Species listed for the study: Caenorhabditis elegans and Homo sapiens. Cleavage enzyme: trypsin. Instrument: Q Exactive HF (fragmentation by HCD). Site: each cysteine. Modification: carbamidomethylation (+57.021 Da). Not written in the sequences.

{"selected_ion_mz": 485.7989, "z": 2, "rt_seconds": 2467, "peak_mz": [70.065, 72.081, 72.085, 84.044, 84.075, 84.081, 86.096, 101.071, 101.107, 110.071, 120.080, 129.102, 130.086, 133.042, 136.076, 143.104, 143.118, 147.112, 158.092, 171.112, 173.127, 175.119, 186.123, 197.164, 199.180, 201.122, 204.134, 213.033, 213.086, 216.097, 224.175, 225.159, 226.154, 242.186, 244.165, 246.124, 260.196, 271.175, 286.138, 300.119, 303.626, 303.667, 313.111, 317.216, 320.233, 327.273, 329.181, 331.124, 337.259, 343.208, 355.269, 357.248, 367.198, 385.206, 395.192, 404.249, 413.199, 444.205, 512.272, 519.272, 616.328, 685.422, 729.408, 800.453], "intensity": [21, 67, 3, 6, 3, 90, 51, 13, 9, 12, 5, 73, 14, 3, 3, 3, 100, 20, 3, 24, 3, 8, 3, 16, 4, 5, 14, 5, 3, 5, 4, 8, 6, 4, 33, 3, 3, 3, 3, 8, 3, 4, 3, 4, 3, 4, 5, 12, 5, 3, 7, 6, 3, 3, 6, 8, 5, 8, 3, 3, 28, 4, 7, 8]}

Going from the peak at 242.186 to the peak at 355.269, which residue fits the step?
Observed difference: 113.083. Matching residue: leucine or isoleucine (L/I). Residue mass: 113.084.

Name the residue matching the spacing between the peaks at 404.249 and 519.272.
With a residue mass of 115.027, aspartate (D) matches the gap of 115.023.

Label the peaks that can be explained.
| m/z | ion |
|---|---|
| 147.112 | y1 +K |
| 204.134 | y2 +G |
| 317.216 | y3 +I |
| 404.249 | y4 +S |
| 519.272 | y5 +D |
| 616.328 | y6 +P |
| 729.408 | y7 +I |
| 242.186 | b2 +KL |
| 355.269 | b3 +I |
| 129.102 | y1-H2O |
| 130.086 | y1-NH3 |
| 186.123 | y2-H2O |
| 224.175 | b2-H2O |
| 225.159 | b2-NH3 |
| 337.259 | b3-H2O |
| 101.107 | a1 |
| 327.273 | a3 |
| 300.119 | int(PDS) |
| 413.199 | int(IPDS) |
| 70.065 | immonium P |
| 84.081 | immonium K-NH3 |
| 86.096 | immonium L/I |

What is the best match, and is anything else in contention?
1) KLIPDSIGK (high)

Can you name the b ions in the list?
b2 and b3.